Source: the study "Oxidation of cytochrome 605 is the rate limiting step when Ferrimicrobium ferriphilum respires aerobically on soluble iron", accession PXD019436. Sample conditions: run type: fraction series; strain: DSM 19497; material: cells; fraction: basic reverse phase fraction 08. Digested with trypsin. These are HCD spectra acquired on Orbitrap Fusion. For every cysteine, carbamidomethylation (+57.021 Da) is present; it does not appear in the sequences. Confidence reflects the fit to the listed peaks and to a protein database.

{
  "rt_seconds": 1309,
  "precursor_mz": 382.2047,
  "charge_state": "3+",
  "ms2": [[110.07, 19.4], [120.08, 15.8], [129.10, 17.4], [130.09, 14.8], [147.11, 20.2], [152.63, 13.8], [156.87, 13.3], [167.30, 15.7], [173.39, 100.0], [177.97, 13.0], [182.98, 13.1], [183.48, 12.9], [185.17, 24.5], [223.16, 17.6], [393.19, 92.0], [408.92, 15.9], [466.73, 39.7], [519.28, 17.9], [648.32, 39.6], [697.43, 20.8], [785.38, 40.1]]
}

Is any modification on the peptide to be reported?
No, nothing to report.

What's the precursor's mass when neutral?
Applying (m/z − 1.00728) × 3 yields 1143.592 Da.

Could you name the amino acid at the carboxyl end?
Lysine, written K.

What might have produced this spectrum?
VLFHEGDTVK
Reliability: very high, 99%

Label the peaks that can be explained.
110.07 is Imm-H | 120.08 is Imm-F | 129.10 is y1-H2O | 130.09 is y1-NH3 | 147.11 is y1 | 185.17 is a2 | 393.19 is y7^2 | 466.73 is y8^2 | 519.28 is y5 | 648.32 is y6 | 785.38 is y7

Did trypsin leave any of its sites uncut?
None present.